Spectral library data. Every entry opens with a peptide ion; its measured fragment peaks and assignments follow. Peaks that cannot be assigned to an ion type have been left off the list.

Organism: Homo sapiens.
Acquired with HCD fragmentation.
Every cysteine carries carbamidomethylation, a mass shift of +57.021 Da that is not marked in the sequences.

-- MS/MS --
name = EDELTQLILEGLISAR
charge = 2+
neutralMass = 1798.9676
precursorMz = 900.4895
171.11 6% (internal GL), 175.12 15% (y1), 215.14 9% (internal LT), 227.07 6% (b2-H2O), 230.11 7% (internal TQ)
243.13 6% (internal EL), 245.08 10% (b2), 333.19 29% (y3), 343.20 5% (internal LTQ), 356.11 10% (b3-H2O)
374.12 35% (b3), 446.27 10% (y4), 459.21 6% (internal DELT), 570.24 8% (b5-H2O), 616.38 41% (y6)
698.30 7% (b6-H2O), 716.31 6% (b6), 745.42 38% (y7), 811.39 10% (b7-H2O), 812.37 7% (b7-NH3)
829.40 10% (b7), 858.51 86% (y8), 971.59 100% (y9), 1084.67 64% (y10), 1212.74 54% (y11)
1313.79 41% (y12)
Estimated confidence: 99%